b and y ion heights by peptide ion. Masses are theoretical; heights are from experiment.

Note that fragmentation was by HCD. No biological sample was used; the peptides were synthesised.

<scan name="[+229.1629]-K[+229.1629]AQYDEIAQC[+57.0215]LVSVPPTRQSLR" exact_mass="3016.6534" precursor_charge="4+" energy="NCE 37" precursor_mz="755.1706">
<MZ>175.119 288.203 294.218 329.736 393.766 475.297 477.778 503.294 527.312 532.811 570.828 587.428 597.332 620.362 653.874 676.904 689.393 753.422 756.919 820.949 833.437 856.467 889.979 913.009 939.513 948.521 977.531 1035.044 1064.614 1116.576 1193.657 1306.741</MZ>
<RelativeIntensity>0.60 0.05 0.10 0.10 0.33 0.07 0.43 0.02 0.05 1.00 0.17 0.07 1.00 0.19 0.74 0.14 0.79 0.69 0.31 0.21 0.36 0.38 0.14 0.14 0.14 0.10 0.19 0.10 0.05 0.07 0.05 0.05</RelativeIntensity>
<label>"y(1)" "y(2)" "b(1)^2" "b(2)^2" "b(3)^2" "b(4)^2" "y(8)^2" "y(4)" "y(9)^2" "b(5)^2" "y(10)^2" "b(1)" "b(6)^2" "y(11)^2" "b(7)^2" "y(12)^2" "b(8)^2" "b(9)^2" "y(13)^2" "y(14)^2" "b(10)^2" "y(15)^2" "b(11)^2" "y(16)^2" "b(12)^2" "b(21)^3" "y(17)^2" "y(18)^2" "b(5)" "y(19)^2" "b(6)" "b(7)"</label>
</scan>

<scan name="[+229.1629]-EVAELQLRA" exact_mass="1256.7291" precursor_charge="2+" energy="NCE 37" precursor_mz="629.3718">
<MZ>246.156 359.213 458.281 487.299 529.318 584.848 600.383 658.361 729.425 771.445 800.462 899.504 1012.588</MZ>
<RelativeIntensity>0.07 0.48 0.24 0.06 0.25 0.33 0.38 1.00 0.10 0.41 0.22 0.62 0.08</RelativeIntensity>
<label>"y(2)" "b(1)" "b(2)" "y(4)" "b(3)" "b(8)^2" "y(5)" "b(4)" "y(6)" "b(5)" "y(7)" "b(6)" "b(7)"</label>
</scan>

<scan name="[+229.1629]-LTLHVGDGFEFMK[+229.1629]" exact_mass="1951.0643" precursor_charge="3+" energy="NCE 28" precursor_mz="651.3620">
<MZ>343.254 347.726 376.276 397.260 425.771 444.302 483.285 507.316 511.795 557.386 585.329 629.821 649.851 654.385 694.445 698.350 723.385 783.427 788.905 793.513 930.496 965.562 987.517 1022.583 1102.544 1159.566 1258.634</MZ>
<RelativeIntensity>0.02 0.81 0.34 0.23 0.15 0.04 0.41 0.48 0.42 0.35 0.36 0.13 1.00 0.66 0.33 0.05 0.33 0.42 0.06 0.06 0.10 0.02 0.22 0.03 0.07 0.25 0.04</RelativeIntensity>
<label>"b(1)" "b(4)^2" "y(1)" "b(5)^2" "b(6)^2" "b(2)" "b(7)^2" "y(2)" "b(8)^2" "b(3)" "b(9)^2" "y(9)^2" "b(10)^2" "y(3)" "b(4)" "y(10)^2" "b(11)^2" "y(4)" "b(12)^2" "b(5)" "y(5)" "b(7)" "y(6)" "b(8)" "y(7)" "y(8)" "y(9)"</label>
</scan>

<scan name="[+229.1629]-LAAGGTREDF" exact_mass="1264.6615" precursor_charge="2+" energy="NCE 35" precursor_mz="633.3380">
<MZ>166.086 281.113 343.254 414.291 428.764 485.328 493.285 542.350 550.799 566.257 599.371 667.305 700.419 724.326 781.348 852.385 923.422</MZ>
<RelativeIntensity>0.11 0.10 0.35 0.27 0.19 0.18 0.11 0.13 1.00 0.02 0.17 0.01 0.11 0.01 0.09 0.14 0.34</RelativeIntensity>
<label>"y(1)" "y(2)" "b(1)" "b(2)" "b(7)^2" "b(3)" "b(8)^2" "b(4)" "b(9)^2" "y(4)" "b(5)" "y(5)" "b(6)" "y(6)" "y(7)" "y(8)" "y(9)"</label>
</scan>

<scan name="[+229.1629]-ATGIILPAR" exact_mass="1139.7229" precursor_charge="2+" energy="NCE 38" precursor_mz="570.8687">
<MZ>175.119 246.156 301.207 343.209 402.255 456.293 459.276 569.377 572.361 682.461 685.445 739.482 798.529 840.530 895.581 966.619</MZ>
<RelativeIntensity>0.84 0.03 0.34 0.25 0.13 0.12 0.24 0.12 0.85 0.04 1.00 0.16 0.60 0.32 0.03 0.11</RelativeIntensity>
<label>"y(1)" "y(2)" "b(1)" "y(3)" "b(2)" "y(4)" "b(3)" "y(5)" "b(4)" "y(6)" "b(5)" "y(7)" "b(6)" "y(8)" "b(7)" "b(8)"</label>
</scan>

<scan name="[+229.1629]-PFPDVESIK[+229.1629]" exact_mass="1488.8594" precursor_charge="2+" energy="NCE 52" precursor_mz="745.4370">
<MZ>327.223 376.276 474.291 489.360 576.392 686.371 705.434 785.440 804.503 914.482 1016.583</MZ>
<RelativeIntensity>0.26 1.00 0.57 0.19 0.19 0.56 0.08 0.04 0.05 0.03 0.03</RelativeIntensity>
<label>"b(1)" "y(1)" "b(2)" "y(2)" "y(3)" "b(4)" "y(4)" "b(5)" "y(5)" "b(6)" "y(7)"</label>
</scan>

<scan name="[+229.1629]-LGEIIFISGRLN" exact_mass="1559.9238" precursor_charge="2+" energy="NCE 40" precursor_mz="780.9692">
<MZ>133.061 246.145 343.254 400.276 402.246 459.267 460.272 529.318 546.299 642.402 658.400 659.383 714.942 755.486 806.452 902.555 919.536 1015.639 1032.620 1102.671 1161.663 1218.684 1315.794</MZ>
<RelativeIntensity>0.03 0.04 0.43 0.21 0.05 0.10 0.01 1.00 0.14 0.84 0.23 0.11 0.02 0.90 0.22 0.54 0.19 0.14 0.20 0.03 0.04 0.25 0.02</RelativeIntensity>
<label>"y(1)" "y(2)" "b(1)" "b(2)" "y(3)" "y(4)" "y(8)^2" "b(3)" "y(5)" "b(4)" "b(10)^2" "y(6)" "b(11)^2" "b(5)" "y(7)" "b(6)" "y(8)" "b(7)" "y(9)" "b(8)" "y(10)" "y(11)" "b(10)"</label>
</scan>

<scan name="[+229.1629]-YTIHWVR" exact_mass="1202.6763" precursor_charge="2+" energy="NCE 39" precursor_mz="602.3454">
<MZ>175.119 274.187 372.716 393.234 460.267 465.755 494.281 515.290 597.326 607.365 710.410 744.424 811.457 930.503 1029.572</MZ>
<RelativeIntensity>1.00 0.09 0.44 0.19 0.12 0.19 0.44 0.07 0.16 0.73 0.11 0.65 0.17 0.09 0.15</RelativeIntensity>
<label>"y(1)" "y(2)" "b(4)^2" "b(1)" "y(3)" "b(5)^2" "b(2)" "b(6)^2" "y(4)" "b(3)" "y(5)" "b(4)" "y(6)" "b(5)" "b(6)"</label>
</scan>

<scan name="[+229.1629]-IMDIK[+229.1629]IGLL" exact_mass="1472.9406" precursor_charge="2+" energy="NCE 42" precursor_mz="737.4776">
<MZ>245.186 343.254 474.295 530.335 586.878 589.322 615.388 671.930 702.406 772.549 885.633 1000.660 1131.701</MZ>
<RelativeIntensity>0.01 0.39 0.13 0.37 0.13 1.00 0.21 0.07 0.21 0.17 0.15 0.09 0.08</RelativeIntensity>
<label>"y(2)" "b(1)" "b(2)" "b(5)^2" "b(6)^2" "b(3)" "b(7)^2" "b(8)^2" "b(4)" "y(5)" "y(6)" "y(7)" "y(8)"</label>
</scan>

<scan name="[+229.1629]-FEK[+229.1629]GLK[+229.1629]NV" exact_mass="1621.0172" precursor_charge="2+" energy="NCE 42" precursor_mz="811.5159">
<MZ>377.239 506.281 517.326 558.879 589.387 695.955 702.471 752.976 759.493 863.539 920.561 1033.645 1116.750 1245.793</MZ>
<RelativeIntensity>0.91 1.00 0.08 0.20 0.70 0.41 0.22 0.52 0.66 0.82 0.61 0.46 0.23 0.17</RelativeIntensity>
<label>"b(1)" "b(2)" "b(5)^2" "y(6)^2" "y(3)" "b(6)^2" "y(4)" "b(7)^2" "y(5)" "b(3)" "b(4)" "b(5)" "y(6)" "y(7)"</label>
</scan>

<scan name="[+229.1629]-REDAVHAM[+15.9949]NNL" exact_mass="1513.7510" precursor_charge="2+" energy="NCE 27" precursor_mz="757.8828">
<MZ>386.271 469.256 504.775 507.223 515.314 578.293 630.341 635.314 692.335 715.319 800.446 885.425 937.505 1008.542</MZ>
<RelativeIntensity>0.13 0.25 0.36 0.16 0.18 0.72 0.98 0.50 1.00 0.47 0.81 0.53 0.60 0.18</RelativeIntensity>
<label>"b(1)" "b(6)^2" "b(7)^2" "y(4)" "b(2)" "b(8)^2" "b(3)" "b(9)^2" "b(10)^2" "y(6)" "b(5)" "y(8)" "b(6)" "b(7)"</label>
</scan>